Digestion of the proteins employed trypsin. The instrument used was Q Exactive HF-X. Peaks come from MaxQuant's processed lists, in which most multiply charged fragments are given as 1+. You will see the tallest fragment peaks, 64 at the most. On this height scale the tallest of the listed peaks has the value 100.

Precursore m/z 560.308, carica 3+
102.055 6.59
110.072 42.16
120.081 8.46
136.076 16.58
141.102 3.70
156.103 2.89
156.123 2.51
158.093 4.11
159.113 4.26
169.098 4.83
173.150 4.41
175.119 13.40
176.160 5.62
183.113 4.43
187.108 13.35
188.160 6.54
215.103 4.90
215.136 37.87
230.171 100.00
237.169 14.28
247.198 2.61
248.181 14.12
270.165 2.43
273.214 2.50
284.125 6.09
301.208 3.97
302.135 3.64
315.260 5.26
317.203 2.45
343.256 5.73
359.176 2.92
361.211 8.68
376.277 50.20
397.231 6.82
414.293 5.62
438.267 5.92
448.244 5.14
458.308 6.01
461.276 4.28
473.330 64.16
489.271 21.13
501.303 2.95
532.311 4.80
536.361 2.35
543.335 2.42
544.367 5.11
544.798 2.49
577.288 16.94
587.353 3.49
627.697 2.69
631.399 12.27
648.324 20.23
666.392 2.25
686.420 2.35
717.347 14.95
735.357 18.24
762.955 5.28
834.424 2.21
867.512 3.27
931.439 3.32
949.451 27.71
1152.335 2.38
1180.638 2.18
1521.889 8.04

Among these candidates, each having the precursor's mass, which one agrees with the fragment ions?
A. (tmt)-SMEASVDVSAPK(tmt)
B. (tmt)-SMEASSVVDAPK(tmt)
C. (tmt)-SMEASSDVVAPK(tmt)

A, sequence (tmt)-SMEASVDVSAPK(tmt).

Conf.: 0.99
Fragment ions:
y1: 376.277
y2: 473.330
y2++: 237.169
y3: 544.367
y4: 631.399
b1: 317.203
b2: 448.244
b3: 577.288
b4: 648.324
b5: 735.357
b6: 834.424
b7: 949.451
b5-H2O: 717.347
b7-H2O: 931.439
internal-SVD-H2O: 284.125
internal-SVD: 302.135
E immonium: 102.055
tag ion: 230.171